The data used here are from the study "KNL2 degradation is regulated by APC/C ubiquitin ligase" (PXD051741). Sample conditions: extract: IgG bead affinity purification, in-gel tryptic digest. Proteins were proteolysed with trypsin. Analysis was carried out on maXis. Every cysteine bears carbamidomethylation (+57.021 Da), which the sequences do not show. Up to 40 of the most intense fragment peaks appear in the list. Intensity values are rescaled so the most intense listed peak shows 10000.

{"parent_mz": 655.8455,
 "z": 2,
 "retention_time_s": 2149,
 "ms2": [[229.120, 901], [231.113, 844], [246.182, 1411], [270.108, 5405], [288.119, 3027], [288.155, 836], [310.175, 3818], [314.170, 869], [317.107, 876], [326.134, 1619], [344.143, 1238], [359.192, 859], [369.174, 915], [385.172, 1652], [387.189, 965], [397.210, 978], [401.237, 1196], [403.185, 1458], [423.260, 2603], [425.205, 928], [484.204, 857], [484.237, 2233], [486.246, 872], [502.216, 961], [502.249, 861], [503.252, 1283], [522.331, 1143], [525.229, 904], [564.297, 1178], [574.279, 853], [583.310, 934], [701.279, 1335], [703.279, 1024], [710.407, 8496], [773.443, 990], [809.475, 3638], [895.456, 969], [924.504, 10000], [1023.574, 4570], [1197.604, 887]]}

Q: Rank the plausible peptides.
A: ASEVDVSTVIYK
Match confidence: 99%

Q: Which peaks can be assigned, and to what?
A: {"int. EV": 229.120, "b3-H2O": 270.108, "b3": 288.119, "int. VST": 288.155, "y2": 310.175, "int. VDV": 314.170, "int. EVD-H2O": 326.134, "int. EVD": 344.143, "a4": 359.192, "b4-H2O": 369.174, "b4": 387.189, "int. STVI": 401.237, "int. DVST": 403.185, "y3": 423.260, "b5-H2O": 484.204, "b5": 502.216, "y4": 522.331, "y6": 710.407, "y7": 809.475, "y8": 924.504, "y9": 1023.574}

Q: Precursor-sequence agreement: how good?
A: Error -0.1 ppm vs. calculated m/z 655.8456.

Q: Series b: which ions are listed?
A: b3, b4 and b5.

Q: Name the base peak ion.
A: The m/z 924.504 peak is y8, meaning the last 8 residues (DVSTVIYK), charge 1+.